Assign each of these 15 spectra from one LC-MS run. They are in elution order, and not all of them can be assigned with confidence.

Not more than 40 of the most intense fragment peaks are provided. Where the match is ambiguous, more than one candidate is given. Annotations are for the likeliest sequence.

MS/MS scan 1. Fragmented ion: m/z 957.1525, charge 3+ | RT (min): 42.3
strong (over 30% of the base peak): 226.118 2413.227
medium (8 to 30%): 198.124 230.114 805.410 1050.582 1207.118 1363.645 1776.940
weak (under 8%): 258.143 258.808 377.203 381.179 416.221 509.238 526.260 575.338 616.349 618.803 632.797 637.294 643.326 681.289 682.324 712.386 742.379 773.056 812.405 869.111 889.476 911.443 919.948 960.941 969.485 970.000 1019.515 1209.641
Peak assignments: 377.203 = y3 +TEK, 575.338 = y5 +VV, 1050.582 = y9, 712.386 = y12++ +HHV, 1776.940 = y15 +PQQ, 2413.227 = y21, 1207.118 = y21++, 230.114 = b2 +TQ, 258.143 = y2-H2O, 198.124 = int(QP-CO), 226.118 = int(QP), 381.179 = int(PGPE), 509.238 = int(PGPEQ), 637.294 = int(PGPEQQ)
Rank 1: TQPQPGPEQQPQQHHVFISQVVTEK as its M+2 isotope
Reliability: 85%
Also possible: other (prob. 15%)
Formula: C126H195N37O40 | Calculated monoisotopic mass: 2866.4362 Da | Neutral mass: 2868.436 Da (M+2 peak)

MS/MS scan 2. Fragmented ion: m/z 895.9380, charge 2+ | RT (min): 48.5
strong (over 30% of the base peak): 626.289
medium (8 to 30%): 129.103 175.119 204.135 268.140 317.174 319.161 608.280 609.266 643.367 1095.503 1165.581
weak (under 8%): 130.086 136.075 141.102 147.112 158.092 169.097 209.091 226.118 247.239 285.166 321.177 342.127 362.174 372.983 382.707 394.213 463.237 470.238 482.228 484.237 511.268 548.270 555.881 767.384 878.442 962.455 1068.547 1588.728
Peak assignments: 147.112 = y1 +K, 204.135 = y2 +G, 319.161 = y3 +N(deam), 482.228 = y4 +Y, 1068.547 = y9, 1165.581 = y10 +P, 285.166 = b2 +QR, 511.268 = b4 +PE, 626.289 = b5 +D, 484.237 = b8++ +PPF, 1095.503 = b9 +Q, 548.270 = b9++, 129.103 = y1-H2O, 130.086 = y1-NH3, 268.140 = b2-NH3, 608.280 = b5-H2O, 609.266 = b5-NH3, 470.238 = int(PPFQ), 136.075 = Imm-Y
Rank 1: QRPEDPPFQITYN(deam)GK
Reliability: 99%
Formula: C80H119N21O26 | Calculated monoisotopic mass: 1789.8635 Da | Neutral mass: 1789.861 Da

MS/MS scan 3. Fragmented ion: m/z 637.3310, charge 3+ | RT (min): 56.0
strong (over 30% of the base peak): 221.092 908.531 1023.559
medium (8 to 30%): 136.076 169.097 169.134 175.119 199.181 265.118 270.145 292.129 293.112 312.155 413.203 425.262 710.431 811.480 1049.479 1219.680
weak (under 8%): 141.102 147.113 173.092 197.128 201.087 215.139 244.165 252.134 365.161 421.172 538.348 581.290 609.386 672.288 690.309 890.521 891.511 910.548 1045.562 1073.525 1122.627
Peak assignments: 175.119 = y1 +R, 425.262 = y3 +HL, 538.348 = y4 +I, 609.386 = y5 +A, 710.431 = y6 +T, 811.480 = y7 +T, 908.531 = y8 +P, 1023.559 = y9 +D, 1122.627 = y10 +V, 1219.680 = y11 +P, 221.092 = b2 +YG, 292.129 = b3 +A, 421.172 = b4 +E, 690.309 = b7 +PAT, 890.521 = y8-H2O, 891.511 = y8-NH3, 141.102 = int(PA-CO), 169.097 = int(PA), 169.134 = int(PV-CO), 173.092 = int(AT), 197.128 = int(PV), 201.087 = int(AE), 252.134 = int(PAT-H2O), 270.145 = int(PAT), 312.155 = int(PVD), 413.203 = int(TPVD), 581.290 = int(PATPVD), 136.076 = Imm-Y
Rank 1: YGAEPATPVDPTTAIHLR as its M+1 isotope
Reliability: 99%
Formula: C85H133N23O27 | Calculated monoisotopic mass: 1907.9741 Da | Neutral mass: 1908.971 Da (M+1 peak)

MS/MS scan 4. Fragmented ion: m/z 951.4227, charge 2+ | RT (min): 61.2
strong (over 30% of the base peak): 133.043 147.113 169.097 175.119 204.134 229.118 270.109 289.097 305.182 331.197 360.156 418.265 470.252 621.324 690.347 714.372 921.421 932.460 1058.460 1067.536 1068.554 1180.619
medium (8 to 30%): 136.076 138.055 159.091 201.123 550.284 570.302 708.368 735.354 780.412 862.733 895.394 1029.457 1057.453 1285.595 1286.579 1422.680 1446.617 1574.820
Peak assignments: 147.113 = y1 +K, 470.252 = y3 +HW, 714.372 = y5 +PF, 1067.536 = y9, 1180.619 = y10 +L, 1422.680 = y12-NH3, 133.043 = Imm-C(cam), 159.091 = Imm-W
Rank 1: GDEC(cam)QMLGPAQPFHWK as its M+1 isotope
Reliability: 70%
Also possible: GDEC(cam)Q(deam)MLGPAQPFHWK (prob. 10%); other (prob. 20%)
Either deamidation, or the instrument picked a heavier isotope.
Neutral mass: 1900.831 Da (M+1 peak)

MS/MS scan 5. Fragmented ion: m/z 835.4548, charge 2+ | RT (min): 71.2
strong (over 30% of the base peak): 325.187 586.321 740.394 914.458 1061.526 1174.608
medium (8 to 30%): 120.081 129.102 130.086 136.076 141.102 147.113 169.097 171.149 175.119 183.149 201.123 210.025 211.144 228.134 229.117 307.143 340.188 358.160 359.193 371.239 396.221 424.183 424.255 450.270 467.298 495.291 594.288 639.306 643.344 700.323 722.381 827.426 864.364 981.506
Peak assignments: 147.113 = y1 +K, 586.321 = y6, 643.344 = y7 +G, 740.394 = y8 +P, 827.426 = y9 +S, 914.458 = y10 +S, 1061.526 = y11 +F, 1174.608 = y12 +L, 169.097 = b2 +AP, 396.221 = b4 +LN, 495.291 = b5 +V, 129.102 = y1-H2O, 130.086 = y1-NH3, 722.381 = y8-H2O, 141.102 = a2, 467.298 = a5, 183.149 = int(PL-CO), 211.144 = int(PL), 228.134 = int(LN), 325.187 = int(PLN), 424.183 = int(PGPGD), 424.255 = int(PLNV), 120.081 = Imm-F
Rank 1: APLNVLFSSPGPGDAVK as its M+1 isotope
Reliability: 99%
Formula: C76H121N19O23 | Calculated monoisotopic mass: 1667.8883 Da | Neutral mass: 1668.895 Da (M+1 peak)

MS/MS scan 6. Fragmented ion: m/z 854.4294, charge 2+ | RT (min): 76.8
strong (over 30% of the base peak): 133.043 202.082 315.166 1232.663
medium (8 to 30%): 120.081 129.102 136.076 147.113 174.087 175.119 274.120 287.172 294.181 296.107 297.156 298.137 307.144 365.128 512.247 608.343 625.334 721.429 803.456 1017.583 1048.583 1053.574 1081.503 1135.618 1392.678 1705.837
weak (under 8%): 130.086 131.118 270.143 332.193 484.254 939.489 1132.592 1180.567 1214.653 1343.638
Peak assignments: 147.113 = y1 +K, 294.181 = y2 +F, 608.343 = y5 +SNL, 721.429 = y6 +I, 1048.583 = y10, 1135.618 = y11 +S, 1232.663 = y12 +P, 1392.678 = y13 +C(cam), 202.082 = b2 +NS, 315.166 = b3 +L, 129.102 = y1-H2O, 130.086 = y1-NH3, 803.456 = y7-NH3, 1214.653 = y12-H2O, 297.156 = b3-H2O, 298.137 = b3-NH3, 1081.503 = b11-H2O, 174.087 = a2, 287.172 = a3, 274.120 = int(LC(cam)), 512.247 = int(PSGGNV), 120.081 = Imm-F, 133.043 = Imm-C(cam)
Rank 1: NSLC(cam)PSGGNVISNLFK as its M+1 isotope
Reliability: 99%
Formula: C73H119N21O24S | Calculated monoisotopic mass: 1705.8458 Da | Neutral mass: 1706.844 Da (M+1 peak)

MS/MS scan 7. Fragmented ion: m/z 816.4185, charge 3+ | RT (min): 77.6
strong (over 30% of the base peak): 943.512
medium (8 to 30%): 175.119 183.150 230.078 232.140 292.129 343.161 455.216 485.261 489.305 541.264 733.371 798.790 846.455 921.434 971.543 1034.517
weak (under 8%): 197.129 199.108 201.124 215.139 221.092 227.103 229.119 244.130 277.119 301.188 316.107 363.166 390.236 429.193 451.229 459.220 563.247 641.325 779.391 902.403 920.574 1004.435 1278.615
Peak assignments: 390.236 = y4, 489.305 = y5 +V, 733.371 = y7 +ED, 846.455 = y8 +I, 943.512 = y9 +P, 221.092 = b2 +GY, 292.129 = b3 +A, 363.166 = b4 +A, 563.247 = b6 +AE, 1004.435 = b11, 197.129 = int(VP), 199.108 = int(PT), 215.139 = int(TL), 227.103 = int(EP), 244.130 = int(GVS), 343.161 = int(AAAE), 455.216 = int(PIED), 541.264 = int(PTAN(deam)GV)
Rank 1: GYAAAEPTAN(deam)GVSTLVPIEDVGSVK as its M+1 isotope
Reliability: 90%
Formula: C107H172N26O39 | Calculated monoisotopic mass: 2445.2275 Da | Neutral mass: 2446.234 Da (M+1 peak)

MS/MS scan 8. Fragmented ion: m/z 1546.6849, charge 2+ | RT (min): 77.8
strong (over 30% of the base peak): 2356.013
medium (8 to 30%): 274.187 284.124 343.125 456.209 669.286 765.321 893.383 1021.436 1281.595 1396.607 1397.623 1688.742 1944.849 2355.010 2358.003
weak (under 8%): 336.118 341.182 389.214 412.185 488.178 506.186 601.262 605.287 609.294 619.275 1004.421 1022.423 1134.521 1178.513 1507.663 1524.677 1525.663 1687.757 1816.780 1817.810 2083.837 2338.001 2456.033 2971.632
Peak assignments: 274.187 = y2 +VR, 389.214 = y3 +D, 605.287 = y5 +TD, 765.321 = y6 +C(cam), 893.383 = y7 +Q, 1021.436 = y8 +Q, 1134.521 = y9 +I, 1281.595 = y10 +F, 1396.607 = y11 +D, 1524.677 = y12 +Q, 1687.757 = y13 +Y, 1816.780 = y14 +E, 1944.849 = y16 +GA, 2356.013 = y20, 1178.513 = y20++, 336.118 = b3 +YDG, 1004.421 = y8-NH3, 1507.663 = y12-NH3, 2338.001 = y20-H2O, 506.186 = b5-H2O, 619.275 = b6-H2O, 284.124 = int(PGE), 412.185 = int(PGEQ)
Rank 1: YDGSTIVPGEQGAEYQDFIQQC(cam)TDDVR as its M+1 isotope
Reliability: 99%
Formula: C131H195N35O50S | Calculated monoisotopic mass: 3090.3513 Da | Neutral mass: 3091.355 Da (M+1 peak)

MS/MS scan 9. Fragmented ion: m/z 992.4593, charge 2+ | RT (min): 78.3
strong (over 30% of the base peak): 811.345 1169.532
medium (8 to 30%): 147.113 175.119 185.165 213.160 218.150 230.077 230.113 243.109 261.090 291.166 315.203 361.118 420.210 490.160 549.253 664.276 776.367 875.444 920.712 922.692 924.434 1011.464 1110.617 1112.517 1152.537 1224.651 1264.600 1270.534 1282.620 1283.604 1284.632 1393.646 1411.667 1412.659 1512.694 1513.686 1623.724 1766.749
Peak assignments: 147.113 = y1 +K, 218.150 = y2 +A, 875.444 = y8, 1270.534 = y11 +EDE(na), 230.113 = b2 +TQ, 1766.749 = b15, 315.203 = a3
Rank 1: TQLEELEDELQATEDAK plus a sodium ion in place of a proton (+21.982 Da), site not determined
Reliability: 40%
Also possible: other (prob. 60%)
Neutral mass: 1982.904 Da

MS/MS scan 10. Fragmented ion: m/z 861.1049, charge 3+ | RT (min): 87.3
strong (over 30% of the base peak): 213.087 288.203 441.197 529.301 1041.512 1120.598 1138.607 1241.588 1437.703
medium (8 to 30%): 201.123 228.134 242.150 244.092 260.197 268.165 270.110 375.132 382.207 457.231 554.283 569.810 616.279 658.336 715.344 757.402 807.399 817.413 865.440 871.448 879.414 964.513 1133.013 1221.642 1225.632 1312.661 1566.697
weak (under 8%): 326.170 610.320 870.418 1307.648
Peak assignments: 260.197 = y2 +IK, 529.301 = y5 +GPD, 658.336 = y6 +E, 757.402 = y7 +V, 871.448 = y8 +N, 1138.607 = y11 +PGI, 569.810 = y11++, 1225.632 = y12 +S, 1312.661 = y13 +S, 375.132 = b4, 616.279 = b6 +IQ, 715.344 = b7 +V, 1120.598 = y11-H2O, 244.092 = int(GGE), 268.165 = int(PGI), 270.110 = int(GPD), 326.170 = int(PDL), 382.207 = int(PGIN), 441.197 = int(PDLD), 457.231 = int(DLDI), 554.283 = int(PDLDI), 610.320 = int(PGINVE)
Rank 1: MGGEIQVPDLDISSPGINVEGPDIK as its M+1 isotope
Reliability: 90%
Formula: C111H182N28O40S | Calculated monoisotopic mass: 2579.2789 Da | Neutral mass: 2580.293 Da (M+1 peak)

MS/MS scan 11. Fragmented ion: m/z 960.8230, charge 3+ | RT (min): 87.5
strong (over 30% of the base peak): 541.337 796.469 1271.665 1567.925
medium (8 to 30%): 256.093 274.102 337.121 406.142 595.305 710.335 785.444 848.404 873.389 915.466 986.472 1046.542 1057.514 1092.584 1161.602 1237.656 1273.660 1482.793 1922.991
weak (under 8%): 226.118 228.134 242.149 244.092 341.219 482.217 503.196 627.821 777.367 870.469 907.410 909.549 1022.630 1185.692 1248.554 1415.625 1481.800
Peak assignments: 796.469 = y7, 909.549 = y8 +L, 1022.630 = y9 +L, 1185.692 = y10 +Y, 1567.925 = y14, 1237.656 = y22++, 274.102 = b3 +DSA, 256.093 = b3-H2O
Rank 1: DSAMPC(cam)QSSPLHPTLAYLLPQSPIVR as its M+2 isotope
Reliability: 90%
Formula: C127H204N34O38S2 | Calculated monoisotopic mass: 2877.4517 Da | Neutral mass: 2879.447 Da (M+2 peak)

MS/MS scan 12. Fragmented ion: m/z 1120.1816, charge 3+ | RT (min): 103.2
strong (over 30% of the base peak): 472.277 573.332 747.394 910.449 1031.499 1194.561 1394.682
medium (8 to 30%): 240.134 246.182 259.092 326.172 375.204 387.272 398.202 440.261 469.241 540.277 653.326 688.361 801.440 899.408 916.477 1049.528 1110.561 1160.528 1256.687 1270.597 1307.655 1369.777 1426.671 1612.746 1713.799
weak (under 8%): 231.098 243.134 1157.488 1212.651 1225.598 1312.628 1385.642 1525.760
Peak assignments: 246.182 = y2 +VK, 472.277 = y4 +PE, 573.332 = y5 +T, 747.394 = y7 +SS, 910.449 = y8 +Y, 1110.561 = y10 +SI, 1225.598 = y11 +D, 1312.628 = y12 +S, 1426.671 = y13 +N, 1713.799 = y16 +ASE, 375.204 = b3 +INF, 1160.528 = b10, 326.172 = int(PEV)
Rank 1: INFPETAEEELEEIASENSDSIYSSTPEVK as its M+1 isotope
Reliability: 90%
Formula: C144H221N33O59 | Calculated monoisotopic mass: 3356.5307 Da | Neutral mass: 3357.523 Da (M+1 peak)

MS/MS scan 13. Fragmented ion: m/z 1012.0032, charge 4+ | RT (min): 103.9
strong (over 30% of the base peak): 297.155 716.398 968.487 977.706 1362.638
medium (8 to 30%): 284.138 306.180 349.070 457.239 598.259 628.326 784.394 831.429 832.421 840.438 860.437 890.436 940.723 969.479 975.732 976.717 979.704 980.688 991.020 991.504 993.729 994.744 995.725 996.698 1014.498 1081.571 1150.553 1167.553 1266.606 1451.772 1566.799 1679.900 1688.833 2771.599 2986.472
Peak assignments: 716.398 = y7, 831.429 = y8 +D, 968.487 = y9 +H, 1081.571 = y10 +L, 1451.772 = y14, 1566.799 = y15 +N(deam), 1679.900 = y16 +L, 840.438 = y16++, 991.020 = y19++ +DSV, 969.479 = y35++++, 457.239 = b5, 1167.553 = b11-NH3, 297.155 = int(PQA)
Rank 1: GISQAIEENLEPWPQAWDDSVLN(deam)GSLLLHDPSASINK
Reliability: 90%
Formula: C179H274N46O61 | Calculated monoisotopic mass: 4043.9753 Da | Neutral mass: 4043.984 Da

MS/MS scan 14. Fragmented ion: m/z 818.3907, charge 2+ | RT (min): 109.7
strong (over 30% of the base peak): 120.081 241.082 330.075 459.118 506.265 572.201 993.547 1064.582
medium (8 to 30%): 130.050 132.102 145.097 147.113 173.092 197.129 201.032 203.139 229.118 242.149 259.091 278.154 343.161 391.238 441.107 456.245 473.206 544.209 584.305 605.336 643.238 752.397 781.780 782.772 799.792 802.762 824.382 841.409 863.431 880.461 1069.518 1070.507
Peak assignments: 147.113 = y1 +K, 278.154 = y2 +M, 391.238 = y3 +L, 506.265 = y4 +D, 605.336 = y5 +V, 752.397 = y6 +F, 880.461 = y7 +Q, 993.547 = y8 +L, 1064.582 = y9 +A, 201.032 = b2 +C(pyrocam)G, 330.075 = b3 +E, 459.118 = b4 +E, 572.201 = b5 +I, 643.238 = b6 +A, 863.431 = y7-NH3, 441.107 = b4-H2O, 544.209 = a5, 229.118 = int(DL), 241.082 = int(EE-H2O), 242.149 = int(LQ), 259.091 = int(EE), 120.081 = Imm-F
Rank 1: C(pyrocam)GEEIALQFVDLMK
Reliability: 75%
Also possible: other (prob. 25%)
Neutral mass: 1634.767 Da

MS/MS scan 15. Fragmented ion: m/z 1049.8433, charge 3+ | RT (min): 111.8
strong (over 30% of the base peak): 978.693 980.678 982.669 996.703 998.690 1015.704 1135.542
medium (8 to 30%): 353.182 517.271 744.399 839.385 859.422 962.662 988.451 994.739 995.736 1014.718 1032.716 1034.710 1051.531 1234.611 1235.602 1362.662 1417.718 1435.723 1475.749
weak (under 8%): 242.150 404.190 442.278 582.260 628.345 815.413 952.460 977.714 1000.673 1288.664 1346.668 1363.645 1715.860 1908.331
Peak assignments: 404.190 = y3 +NDR, 517.271 = y4 +L, 744.399 = y6 +NL, 859.422 = y7 +D, 988.451 = y8 +E, 1135.542 = y9 +F, 1234.611 = y10 +V, 1362.662 = y11 +Q, 1475.749 = y12 +L, 839.385 = b8, 952.460 = b9 +L, 353.182 = b3-H2O, 582.260 = b5-H2O
Rank 1: EIQNDPAALEDFGGTLLQVFEDNLLNDR as its M+1 isotope
Reliability: 90%
Formula: C137H212N36O49 | Calculated monoisotopic mass: 3145.5204 Da | Neutral mass: 3146.508 Da (M+1 peak)

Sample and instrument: Sample species: Ovis aries. Sample details: material: primary lymphatic muscle cells (cultured); medium: DMEM high glucose with 10% fetal bovine serum; pooling: cells pooled from three sheep by leg of origin. Proteins were digested with trypsin. Mass spectrometer: Q Exactive.